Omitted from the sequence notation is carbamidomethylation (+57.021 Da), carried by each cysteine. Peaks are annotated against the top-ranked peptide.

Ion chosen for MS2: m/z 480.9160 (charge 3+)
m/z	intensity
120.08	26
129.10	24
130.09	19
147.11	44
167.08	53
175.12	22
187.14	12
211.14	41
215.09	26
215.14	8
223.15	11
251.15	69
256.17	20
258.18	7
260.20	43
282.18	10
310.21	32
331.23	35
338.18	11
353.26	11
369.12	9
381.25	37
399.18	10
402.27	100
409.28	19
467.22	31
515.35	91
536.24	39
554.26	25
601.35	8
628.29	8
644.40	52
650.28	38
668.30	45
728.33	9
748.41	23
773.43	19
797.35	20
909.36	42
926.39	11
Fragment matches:
* 147.11 = y1 +K
* 260.20 = y2 +L
* 331.23 = y3 +A
* 402.27 = y4 +A
* 515.35 = y5 +I
* 258.18 = y5 2+
* 644.40 = y6 +E
* 773.43 = y7 +E
* 251.15 = b2 +HL
* 338.18 = b3 +S
* 467.22 = b4 +E
* 554.26 = b5 +S
* 668.30 = b6 +N
* 797.35 = b7 +E
* 399.18 = b7 2+
* 926.39 = b8 +E
* 129.10 = y1-H2O
* 130.09 = y1-NH3
* 536.24 = b5-H2O
* 650.28 = b6-H2O
* 909.36 = b8-NH3
* 223.15 = a2
* 256.17 = int(IAA)
Candidate sequences:
#1 HLSESNEEIAALK (prob. 99%)
Mods: none
Elemental formula: C61H101N17O23
Calculated mass: 1439.7256 Da
Matched intensity: 70%
Species: Trichoplusia ni

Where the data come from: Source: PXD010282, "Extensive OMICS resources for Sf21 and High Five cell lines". The study covers Spodoptera frugiperda and Trichoplusia ni. Sample details: strain: High Five; material: cells; extract: tryptic peptides, high pH reversed-phase prefractionated; method: MaxQuant Andromeda peak list, HCD FTMS. Peptides were produced with trypsin as the protease. The software merged each recognised isotope cluster into one peak at charge 1.